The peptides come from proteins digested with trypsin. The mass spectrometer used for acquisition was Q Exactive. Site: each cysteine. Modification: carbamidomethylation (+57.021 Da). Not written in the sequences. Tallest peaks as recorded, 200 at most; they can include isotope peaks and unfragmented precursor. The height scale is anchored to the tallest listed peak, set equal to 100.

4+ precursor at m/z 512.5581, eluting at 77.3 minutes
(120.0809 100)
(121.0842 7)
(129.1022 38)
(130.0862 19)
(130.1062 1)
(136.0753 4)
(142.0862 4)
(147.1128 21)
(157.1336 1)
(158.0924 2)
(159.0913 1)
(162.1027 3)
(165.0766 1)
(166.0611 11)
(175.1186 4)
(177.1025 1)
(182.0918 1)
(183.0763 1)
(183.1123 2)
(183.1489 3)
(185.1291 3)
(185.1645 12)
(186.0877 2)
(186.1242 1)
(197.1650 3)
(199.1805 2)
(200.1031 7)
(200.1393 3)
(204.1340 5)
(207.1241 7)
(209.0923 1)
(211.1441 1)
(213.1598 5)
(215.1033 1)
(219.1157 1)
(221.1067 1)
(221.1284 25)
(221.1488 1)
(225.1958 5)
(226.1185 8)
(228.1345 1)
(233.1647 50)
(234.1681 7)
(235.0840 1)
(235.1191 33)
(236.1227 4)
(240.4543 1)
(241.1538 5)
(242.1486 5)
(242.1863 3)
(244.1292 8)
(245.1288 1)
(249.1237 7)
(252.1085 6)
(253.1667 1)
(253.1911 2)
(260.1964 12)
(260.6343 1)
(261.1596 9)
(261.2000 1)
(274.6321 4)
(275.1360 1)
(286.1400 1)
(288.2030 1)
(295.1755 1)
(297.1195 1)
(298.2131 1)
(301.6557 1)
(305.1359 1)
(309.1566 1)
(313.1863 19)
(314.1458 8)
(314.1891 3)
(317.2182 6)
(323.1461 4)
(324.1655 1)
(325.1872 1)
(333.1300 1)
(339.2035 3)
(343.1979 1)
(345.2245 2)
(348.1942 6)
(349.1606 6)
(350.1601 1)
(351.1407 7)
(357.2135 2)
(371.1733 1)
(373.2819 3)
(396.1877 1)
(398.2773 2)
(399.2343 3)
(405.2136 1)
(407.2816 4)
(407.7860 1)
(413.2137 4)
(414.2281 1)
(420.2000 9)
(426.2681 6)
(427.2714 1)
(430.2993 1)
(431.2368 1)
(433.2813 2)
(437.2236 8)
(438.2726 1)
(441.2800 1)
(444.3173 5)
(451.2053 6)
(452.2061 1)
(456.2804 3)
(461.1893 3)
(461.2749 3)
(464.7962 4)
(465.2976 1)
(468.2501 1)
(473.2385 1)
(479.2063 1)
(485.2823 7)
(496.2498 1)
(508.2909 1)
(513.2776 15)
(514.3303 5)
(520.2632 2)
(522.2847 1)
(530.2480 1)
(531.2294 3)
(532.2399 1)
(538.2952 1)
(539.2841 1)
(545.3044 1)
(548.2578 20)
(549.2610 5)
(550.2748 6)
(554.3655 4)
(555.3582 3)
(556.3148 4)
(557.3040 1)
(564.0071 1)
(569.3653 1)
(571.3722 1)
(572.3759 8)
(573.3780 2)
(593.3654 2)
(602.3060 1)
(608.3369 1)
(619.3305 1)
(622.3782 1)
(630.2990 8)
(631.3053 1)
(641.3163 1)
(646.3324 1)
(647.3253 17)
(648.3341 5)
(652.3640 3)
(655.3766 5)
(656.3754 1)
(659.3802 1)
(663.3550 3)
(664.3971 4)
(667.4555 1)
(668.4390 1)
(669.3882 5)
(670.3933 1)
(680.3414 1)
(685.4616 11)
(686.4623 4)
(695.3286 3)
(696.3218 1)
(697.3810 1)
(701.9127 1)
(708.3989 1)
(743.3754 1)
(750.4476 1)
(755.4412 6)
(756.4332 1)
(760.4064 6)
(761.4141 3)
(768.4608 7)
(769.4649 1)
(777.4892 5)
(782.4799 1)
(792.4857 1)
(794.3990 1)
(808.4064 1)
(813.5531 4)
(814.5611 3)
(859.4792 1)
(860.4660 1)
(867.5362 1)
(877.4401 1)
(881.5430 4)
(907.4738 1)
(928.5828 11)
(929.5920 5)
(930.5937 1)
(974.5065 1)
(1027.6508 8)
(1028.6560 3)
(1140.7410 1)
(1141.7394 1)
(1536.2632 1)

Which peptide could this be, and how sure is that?
LFPHNAQVIVDKIQAIIK
Estimated probability: 0.99

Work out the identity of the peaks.
120.0809  imm F
121.0842  imm F M+1
129.1022  y1-H2O
130.0862  y1-NH3
130.1062  y1-H2O M+1
147.1128  y1
233.1647  a2
234.1681  a2 M+1
242.1863  y2-H2O
260.1964  y2
261.1596  b2
261.2000  y2 M+1
298.2131  internal AII
313.1863  internal IQA
314.1458  internal NAQ
314.1891  internal IQA M+1
323.1461  internal HNA
343.1979  internal VDK
349.1606  internal PHN
357.2135  internal DKI
373.2819  y3
407.2816  y7++
407.7860  y7++ M+1
413.2137  internal NAQV
420.2000  internal PHNA
426.2681  internal IQAI
427.2714  internal IQAI M+1
441.2800  internal KIQA
444.3173  y4
451.2053  internal HNAQ
452.2061  internal HNAQ M+1
456.2804  y8-NH3++
464.7962  y8++
465.2976  y8++ M+1
514.3303  y9++
548.2578  internal PHNAQ
549.2610  internal PHNAQ M+1
564.0071  y15+++
572.3759  y5
573.3780  y5 M+1
647.3253  internal PHNAQV
648.3341  internal PHNAQV M+1
668.4390  y6-NH3
685.4616  y6
686.4623  y6 M+1
768.4608  y14-NH3++
808.4064  b7
813.5531  y7
814.5611  y7 M+1
907.4738  b8
928.5828  y8
929.5920  y8 M+1
930.5937  y8 M+2
1027.6508  y9
1028.6560  y9 M+1
1140.7410  y10
1141.7394  y10 M+1

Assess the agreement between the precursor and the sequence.
The calculated value is m/z 512.5570, and the resulting error is +2.1 ppm.

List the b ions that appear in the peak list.
b2, b7 and b8.

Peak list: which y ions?
y1, y2, y3, y4, y5, y6, y7, y8, y9, y10 and y15.

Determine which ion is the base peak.
The signal at m/z 120.0809 corresponds to imm F, namely the immonium ion of phenylalanine.